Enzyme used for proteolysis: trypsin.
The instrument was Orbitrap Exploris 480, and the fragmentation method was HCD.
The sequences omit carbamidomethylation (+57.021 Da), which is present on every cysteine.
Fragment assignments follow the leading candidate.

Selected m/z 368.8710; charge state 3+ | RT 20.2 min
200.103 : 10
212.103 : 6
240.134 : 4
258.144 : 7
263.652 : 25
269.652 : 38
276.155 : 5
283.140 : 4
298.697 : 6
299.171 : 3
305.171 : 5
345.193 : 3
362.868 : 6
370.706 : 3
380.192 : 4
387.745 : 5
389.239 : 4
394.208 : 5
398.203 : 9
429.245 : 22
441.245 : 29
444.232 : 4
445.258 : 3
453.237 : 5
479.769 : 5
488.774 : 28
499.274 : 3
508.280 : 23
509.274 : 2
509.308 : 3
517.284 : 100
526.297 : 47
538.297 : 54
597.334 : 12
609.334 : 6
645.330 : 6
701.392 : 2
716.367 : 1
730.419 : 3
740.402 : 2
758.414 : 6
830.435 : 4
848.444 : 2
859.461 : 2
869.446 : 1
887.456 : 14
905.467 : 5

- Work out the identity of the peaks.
  276.155 = y2 +EK; 389.239 = y3 +L; 387.745 = y6 2+ +RTK; 445.258 = y7 2+ +D; 488.774 = y8 2+ +S; 517.284 = y9 2+ +G; 345.193 = y9 3+; 716.367 = b7; 258.144 = y2-H2O; 479.769 = y8-H2O 2+; 508.280 = y9-H2O 2+; 362.868 = p-H2O 3+

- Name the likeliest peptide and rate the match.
  #1 AGSDRTKLEK (prob. 90%)